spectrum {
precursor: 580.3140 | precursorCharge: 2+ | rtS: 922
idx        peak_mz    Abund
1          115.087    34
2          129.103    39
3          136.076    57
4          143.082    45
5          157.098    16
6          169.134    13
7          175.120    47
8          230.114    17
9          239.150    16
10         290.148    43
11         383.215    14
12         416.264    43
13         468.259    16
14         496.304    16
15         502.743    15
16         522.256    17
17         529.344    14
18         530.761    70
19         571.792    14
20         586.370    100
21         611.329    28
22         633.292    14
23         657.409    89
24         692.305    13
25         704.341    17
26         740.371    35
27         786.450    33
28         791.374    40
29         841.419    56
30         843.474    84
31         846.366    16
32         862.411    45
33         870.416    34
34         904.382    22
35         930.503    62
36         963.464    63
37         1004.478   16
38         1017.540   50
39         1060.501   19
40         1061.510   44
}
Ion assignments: 586.37: y6; 657.41: y7; 843.47: y9; 930.50: y10; 1017.54: y11; 175.12: y1; 143.08: b2; 416.26: y4; 115.09: a2; 786.45: y8; 230.11: b3; 529.34: y5; 571.79: parent-NH3++
Call: AASSGEAGIAAVR 0.99
Modifications: none | Elemental formula: C47H82N16O18 | Calculated monoisotopic mass: 1158.5993 Da | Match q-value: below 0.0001 | From protein: DNA-binding transcriptional regulator NtrC (C3Y92_13495, A0A4V0YR11)
Probably co-isolated: VGYTEDLAHR, 2+, precursor 580.79. Ions: 157.10: b2; 383.22: y3; 496.30: y4; 611.33: y5; 740.37: y6; 841.42: y7; 1004.48: y8; 1061.51: y9

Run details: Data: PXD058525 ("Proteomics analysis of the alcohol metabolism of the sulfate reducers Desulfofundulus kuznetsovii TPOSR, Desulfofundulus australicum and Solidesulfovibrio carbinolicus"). Recorded for this sample: material: cells; genotype: wild type; treatment: electron donor: methanol; dose: 20 mM; medium: sulfate basal medium with cobalt and vitamin B12; time: mid-exponential phase. The proteins underwent trypsin digestion. How were the spectra acquired? On Orbitrap Exploris 480, using HCD.